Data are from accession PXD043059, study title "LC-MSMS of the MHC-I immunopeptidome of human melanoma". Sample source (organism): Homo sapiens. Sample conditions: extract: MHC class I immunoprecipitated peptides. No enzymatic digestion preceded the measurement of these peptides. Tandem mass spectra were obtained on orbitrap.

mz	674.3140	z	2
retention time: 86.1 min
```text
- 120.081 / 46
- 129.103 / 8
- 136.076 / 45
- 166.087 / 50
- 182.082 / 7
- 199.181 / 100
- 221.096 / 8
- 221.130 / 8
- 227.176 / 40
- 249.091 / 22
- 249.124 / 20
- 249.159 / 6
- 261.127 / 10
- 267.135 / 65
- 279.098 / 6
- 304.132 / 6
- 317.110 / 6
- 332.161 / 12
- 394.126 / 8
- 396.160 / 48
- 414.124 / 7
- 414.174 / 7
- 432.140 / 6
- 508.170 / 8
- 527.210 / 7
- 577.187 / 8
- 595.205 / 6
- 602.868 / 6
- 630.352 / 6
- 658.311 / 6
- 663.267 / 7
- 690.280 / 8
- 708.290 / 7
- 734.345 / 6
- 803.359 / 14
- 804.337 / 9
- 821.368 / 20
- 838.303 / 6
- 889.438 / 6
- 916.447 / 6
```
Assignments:
mz,ion
166.087,y1 +F
267.135,y2 +T
414.174,y3 +M(+15.99)
227.176,b2 +LL
734.345,b6
821.368,b7 +S
249.124,y2-H2O
396.160,y3-H2O
803.359,b7-H2O
804.337,b7-NH3
916.447,b8-H2O
199.181,a2
221.096,internal M(+15.99)T-CO
249.091,internal M(+15.99)T
261.127,internal IM(+15.99)
279.098,internal YD
317.110,internal DNS
394.126,internal YDD
432.140,internal DDNS
508.170,internal YDDN
120.081,imm(F)
136.076,imm(Y)
Possible peptides:
1. LLYDDNSIM(+15.99)TF [confident]
Modified residues: oxidation on M9 | Calculated mass: 1346.6064 Da | Error: +5.2 ppm | Explained intensity: 81% | Source protein: AT-rich interactive domain-containing protein 1A (ARID1A, O14497) | Species: Homo sapiens | Residues whose order the peaks leave open: Y3-N6